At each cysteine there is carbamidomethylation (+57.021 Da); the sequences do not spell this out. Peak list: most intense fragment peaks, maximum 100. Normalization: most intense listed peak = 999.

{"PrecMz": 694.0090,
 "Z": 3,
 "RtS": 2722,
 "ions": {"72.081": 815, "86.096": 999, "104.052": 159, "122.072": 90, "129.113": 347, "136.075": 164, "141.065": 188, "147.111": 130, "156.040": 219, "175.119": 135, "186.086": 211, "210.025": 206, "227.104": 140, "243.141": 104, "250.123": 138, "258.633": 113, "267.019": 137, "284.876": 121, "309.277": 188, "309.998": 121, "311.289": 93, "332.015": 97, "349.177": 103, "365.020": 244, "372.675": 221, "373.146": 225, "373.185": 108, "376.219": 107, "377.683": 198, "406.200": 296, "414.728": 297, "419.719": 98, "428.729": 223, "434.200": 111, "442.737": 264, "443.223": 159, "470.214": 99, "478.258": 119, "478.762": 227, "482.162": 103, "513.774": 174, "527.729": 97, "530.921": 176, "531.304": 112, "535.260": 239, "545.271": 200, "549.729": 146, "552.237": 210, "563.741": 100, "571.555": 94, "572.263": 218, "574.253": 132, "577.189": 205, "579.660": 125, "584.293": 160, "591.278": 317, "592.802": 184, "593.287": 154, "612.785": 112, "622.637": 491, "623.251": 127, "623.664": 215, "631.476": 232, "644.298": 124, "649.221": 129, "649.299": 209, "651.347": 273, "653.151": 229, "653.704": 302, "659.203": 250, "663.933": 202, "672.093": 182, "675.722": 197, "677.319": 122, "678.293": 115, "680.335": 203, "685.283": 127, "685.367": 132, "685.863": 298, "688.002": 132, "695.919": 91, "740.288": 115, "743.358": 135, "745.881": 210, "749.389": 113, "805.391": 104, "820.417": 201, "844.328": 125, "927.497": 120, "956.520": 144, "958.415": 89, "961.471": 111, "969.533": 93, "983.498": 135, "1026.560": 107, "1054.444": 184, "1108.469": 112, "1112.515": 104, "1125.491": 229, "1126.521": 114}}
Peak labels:
175.12,y1
349.18,y3
406.20,y4
591.28,y6
377.68,y7 2+
1054.44,y10
527.73,y10 2+
1125.49,y11
612.79,y12 2+
243.14,b2
443.22,b4
644.30,b7
743.36,b8
428.73,b9 2+
478.26,b10 2+
1026.56,b11
513.77,b11 2+
258.63,y5-H2O 2+
574.25,y6-NH3
1108.47,y11-NH3
419.72,b9-H2O 2+
688.00,p-H2O 3+
72.08,immonium V
86.10,immonium L/I
129.11,immonium R
136.08,immonium Y
Interpretation: AK(carb)EAGSGVLVAGENYGQGSSR
Assignment confidence: uncertain
Competing matches: (carb)-AKEAGSGVLVAGENYGQGSSR, outside chance
Same sequence; the site is what is uncertain.
Organism: Haloferax mediterranei

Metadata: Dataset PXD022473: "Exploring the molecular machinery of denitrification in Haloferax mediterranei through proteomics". The biological source of the sample is Haloferax mediterranei ATCC 33500. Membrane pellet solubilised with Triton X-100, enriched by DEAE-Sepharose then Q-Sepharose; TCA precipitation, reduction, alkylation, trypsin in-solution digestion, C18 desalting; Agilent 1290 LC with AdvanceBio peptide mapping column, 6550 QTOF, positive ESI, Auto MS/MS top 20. Cleavage enzyme: trypsin. The fragments were produced by CID.